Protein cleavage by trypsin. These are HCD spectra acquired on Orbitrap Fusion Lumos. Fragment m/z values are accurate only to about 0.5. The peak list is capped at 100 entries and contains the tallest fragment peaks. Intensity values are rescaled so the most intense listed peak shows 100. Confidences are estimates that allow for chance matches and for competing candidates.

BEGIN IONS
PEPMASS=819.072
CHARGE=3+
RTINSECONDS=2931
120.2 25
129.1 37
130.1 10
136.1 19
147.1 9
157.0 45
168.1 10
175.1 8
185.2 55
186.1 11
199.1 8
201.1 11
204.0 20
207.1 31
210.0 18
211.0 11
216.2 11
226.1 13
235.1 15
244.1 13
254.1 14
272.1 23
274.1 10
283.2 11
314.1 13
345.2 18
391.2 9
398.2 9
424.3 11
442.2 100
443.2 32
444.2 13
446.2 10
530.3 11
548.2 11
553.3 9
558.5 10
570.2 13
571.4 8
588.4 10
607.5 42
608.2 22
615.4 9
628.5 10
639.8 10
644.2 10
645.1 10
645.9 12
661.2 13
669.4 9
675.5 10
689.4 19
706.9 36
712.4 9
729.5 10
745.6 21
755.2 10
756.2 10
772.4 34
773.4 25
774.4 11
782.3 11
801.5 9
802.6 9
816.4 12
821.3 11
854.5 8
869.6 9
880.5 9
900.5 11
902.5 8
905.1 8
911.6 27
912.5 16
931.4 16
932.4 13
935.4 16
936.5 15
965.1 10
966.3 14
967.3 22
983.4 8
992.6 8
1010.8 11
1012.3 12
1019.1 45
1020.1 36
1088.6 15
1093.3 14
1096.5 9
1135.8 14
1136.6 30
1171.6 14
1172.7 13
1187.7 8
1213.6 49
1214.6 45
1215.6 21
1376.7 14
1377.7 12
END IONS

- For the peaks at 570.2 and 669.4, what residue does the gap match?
  It works out to 99.2, which fits valine (V) (residue mass 99.1).

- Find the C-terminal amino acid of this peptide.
  K = lysine.

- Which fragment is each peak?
  147.1 y1, 345.2 y3, 442.2 y4, 570.2 y5, 669.4 y6, 816.4 y7, 931.4 y8, 1213.6 y11, 607.5 y11(2+), 1376.7 y12, 745.6 y13(2+), 854.5 y15(2+), 911.6 y16(2+), 1019.1 y18(2+), 1171.6 y21(2+), 185.2 b2, 272.1 b3, 966.3 b9, 129.1 y1-18, 553.3 y5-17, 157.0 a2, 244.1 a3, 120.2 imm F, 136.1 imm Y, 443.2 y4 isotope, 1214.6 y11 isotope, 1377.7 y12 isotope

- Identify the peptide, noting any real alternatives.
  IASFSQNCDIYPGKDFVQPPTK (prob. 0.98)